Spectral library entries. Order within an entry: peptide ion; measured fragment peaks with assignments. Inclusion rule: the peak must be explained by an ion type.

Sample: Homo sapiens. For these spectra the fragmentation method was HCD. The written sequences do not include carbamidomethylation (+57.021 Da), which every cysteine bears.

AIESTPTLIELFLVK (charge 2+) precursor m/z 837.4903
120.081 0.07 (imm. F)
147.113 0.06 (y1)
157.133 0.58 (a2)
185.128 0.55 (b2)
199.108 0.06 (internal TP)
213.159 0.07 (internal LV)
243.134 0.06 (internal IE)
312.192 0.06 (internal PTL)
314.171 0.20 (b3)
359.264 0.06 (y3)
383.193 0.13 (b4-H2O)
425.276 0.06 (internal PTLI)
484.240 0.16 (b5-H2O)
506.334 0.08 (y4)
554.318 0.10 (internal PTLIE)
586.866 0.13 (y10^2)
619.415 0.09 (y5)
628.386 0.14 (y11-H2O^2)
667.398 0.12 (internal PTLIEL)
748.463 0.19 (y6)
861.545 0.15 (y7)
974.627 0.07 (y8)
975.628 0.08 (y8+i)
1075.669 0.08 (y9)
1172.728 1.00 (y10)
1273.781 0.11 (y11)
1360.802 0.21 (y12)
1489.857 0.11 (y13)
1490.854 0.11 (y13+i)
Certainty: almost certain, 99%

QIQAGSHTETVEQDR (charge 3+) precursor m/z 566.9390
129.066 0.34 (internal AG)
175.118 0.46 (y1)
183.113 0.13 (internal TV-H2O)
201.123 0.75 (internal TV)
214.155 0.45 (a2)
216.098 0.39 (internal AGS)
224.139 0.21 (b2-H2O)
229.118 0.71 (internal VE)
353.181 0.50 (b3-NH3)
418.203 0.21 (y3)
557.759 0.36 (y9^2)
560.934 0.65 (precursor-H2O^3)
620.779 0.23 (y11-H2O^2)
629.787 0.33 (y11^2)
646.313 0.27 (y5)
665.304 0.75 (y12^2)
720.328 0.46 (y13-H2O^2)
720.820 1.00 (y13-NH3^2)
729.334 0.22 (y13^2)
747.362 0.53 (y6)
876.405 0.50 (y7)
977.451 0.56 (y8)
Certainty: almost certain, 99%

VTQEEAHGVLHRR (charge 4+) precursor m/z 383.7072
110.072 0.18 (imm. H)
173.129 0.20 (a2)
175.119 0.33 (y1)
212.103 0.10 (internal TQ-H2O)
230.114 0.22 (internal TQ)
369.230 0.32 (y6^2)
437.760 0.36 (y7^2)
473.278 0.37 (y8^2)
528.795 0.09 (y9-H2O^2)
529.296 0.09 (y9-H2O^2+i)
537.801 0.42 (y9^2)
593.316 0.18 (y10-H2O^2)
593.815 0.20 (y10-H2O^2+i)
602.321 1.00 (y10^2)
657.837 0.27 (y11-NH3^2)
666.352 0.09 (y11^2)
Certainty: almost certain, 99%

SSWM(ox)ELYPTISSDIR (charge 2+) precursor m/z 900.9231
136.076 0.16 (imm. Y)
159.092 0.32 (imm. W)
171.113 0.06 (internal PT-CO)
173.129 0.09 (internal IS-CO)
175.119 0.26 (y1)
199.107 0.06 (internal PT)
201.124 0.10 (internal IS)
277.086 0.21 (internal M(ox)E)
288.203 0.79 (y2)
334.121 0.07 (internal WM(ox))
343.139 0.09 (b3-H2O)
361.149 0.06 (b3)
390.171 0.14 (internal M(ox)EL)
463.162 0.10 (internal WM(ox)E)
508.184 0.06 (b4)
577.295 0.10 (y5)
870.456 0.06 (y8-H2O)
888.479 1.00 (y8)
1051.542 0.40 (y9)
1164.629 0.13 (y10)
1293.680 0.08 (y11)
Certainty: highly likely, 90%